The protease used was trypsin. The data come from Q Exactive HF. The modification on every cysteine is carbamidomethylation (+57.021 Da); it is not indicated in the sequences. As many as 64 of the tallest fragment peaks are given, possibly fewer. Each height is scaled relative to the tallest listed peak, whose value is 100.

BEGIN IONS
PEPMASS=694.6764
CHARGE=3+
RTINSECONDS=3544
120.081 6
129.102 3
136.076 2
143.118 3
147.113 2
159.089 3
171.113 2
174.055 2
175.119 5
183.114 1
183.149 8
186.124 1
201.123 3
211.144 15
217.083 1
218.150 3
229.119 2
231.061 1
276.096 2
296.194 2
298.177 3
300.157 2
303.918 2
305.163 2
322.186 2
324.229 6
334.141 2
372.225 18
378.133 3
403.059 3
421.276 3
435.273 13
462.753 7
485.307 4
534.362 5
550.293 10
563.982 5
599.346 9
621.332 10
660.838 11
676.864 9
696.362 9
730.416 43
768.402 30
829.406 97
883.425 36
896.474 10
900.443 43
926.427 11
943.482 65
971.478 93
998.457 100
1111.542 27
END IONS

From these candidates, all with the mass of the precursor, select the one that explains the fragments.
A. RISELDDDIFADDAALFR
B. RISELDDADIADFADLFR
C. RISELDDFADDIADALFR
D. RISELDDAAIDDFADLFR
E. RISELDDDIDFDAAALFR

D
b and y ions matched to peaks: 5 for A, 10 for B, 6 for C, 13 for D and 5 for E.

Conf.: 99%
Assigned peaks: {"175.119": "y1", "322.186": "y2", "435.273": "y3", "550.293": "y4", "621.332": "y5", "768.402": "y6", "883.425": "y7", "998.457": "y8", "1111.542": "y9", "599.346": "b5", "829.406": "b7", "900.443": "b8", "971.478": "b9", "305.163": "y2-NH3", "696.362": "b6-H2O", "943.482": "a9", "183.114": "IS-H2O internal", "201.123": "IS internal", "217.083": "SE internal", "229.119": "LD internal", "231.061": "DD internal", "300.157": "AID internal", "334.141": "DFA internal", "120.081": "imm(F)"}